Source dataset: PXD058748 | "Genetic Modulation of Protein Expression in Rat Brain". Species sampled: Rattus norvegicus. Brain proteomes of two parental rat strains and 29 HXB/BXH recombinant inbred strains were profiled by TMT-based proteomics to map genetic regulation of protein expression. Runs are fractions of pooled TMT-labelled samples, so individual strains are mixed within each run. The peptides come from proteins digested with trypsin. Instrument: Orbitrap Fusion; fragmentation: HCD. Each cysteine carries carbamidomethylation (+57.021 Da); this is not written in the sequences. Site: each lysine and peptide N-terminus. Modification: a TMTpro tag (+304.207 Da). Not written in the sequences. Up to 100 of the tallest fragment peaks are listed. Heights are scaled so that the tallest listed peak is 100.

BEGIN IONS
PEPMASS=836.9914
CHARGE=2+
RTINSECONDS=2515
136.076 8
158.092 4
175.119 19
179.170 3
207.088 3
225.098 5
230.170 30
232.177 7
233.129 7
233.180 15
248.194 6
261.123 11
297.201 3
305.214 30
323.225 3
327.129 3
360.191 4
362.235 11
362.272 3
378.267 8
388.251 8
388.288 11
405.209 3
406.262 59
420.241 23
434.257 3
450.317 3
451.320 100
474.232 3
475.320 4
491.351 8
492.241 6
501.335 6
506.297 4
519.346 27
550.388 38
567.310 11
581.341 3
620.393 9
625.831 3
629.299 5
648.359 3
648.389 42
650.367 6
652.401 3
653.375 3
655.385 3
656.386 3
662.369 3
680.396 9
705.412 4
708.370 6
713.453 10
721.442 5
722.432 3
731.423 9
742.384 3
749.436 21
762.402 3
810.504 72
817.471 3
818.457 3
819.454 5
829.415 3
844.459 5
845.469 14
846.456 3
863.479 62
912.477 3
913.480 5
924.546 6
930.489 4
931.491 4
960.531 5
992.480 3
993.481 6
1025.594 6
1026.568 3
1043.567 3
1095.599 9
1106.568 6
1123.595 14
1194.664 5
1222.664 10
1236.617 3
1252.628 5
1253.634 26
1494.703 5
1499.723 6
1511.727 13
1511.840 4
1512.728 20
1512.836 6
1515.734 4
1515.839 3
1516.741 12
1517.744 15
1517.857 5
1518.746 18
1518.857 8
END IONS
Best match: TLETNPYVK (near certain, 99%)
Mods: only the fixed ones | Matched intensity: 57% | Precursor neutral mass: 1671.968 Da | Order not fixed by the main ion series: none
Fragment matches:
mz,ion
136.076,imm. Y
233.129,internal-PY-CO
261.123,internal-PY
305.214,tag ion
360.191,internal-PYV
378.267,a1
406.262,b1
451.320,y1
474.232,internal-NPYV
491.351,a2
501.335,b2-H2O
519.346,b2
550.388,y2
620.393,a3
648.389,b3
713.453,y3
721.442,a4
731.423,b4-H2O
749.436,b4
810.504,y4
845.469,b5-H2O
846.456,b5-NH3
863.479,b5
924.546,y5
960.531,b6
1025.594,y6
1095.599,a7
1106.568,b7-NH3
1123.595,b7
1194.664,a8
1222.664,b8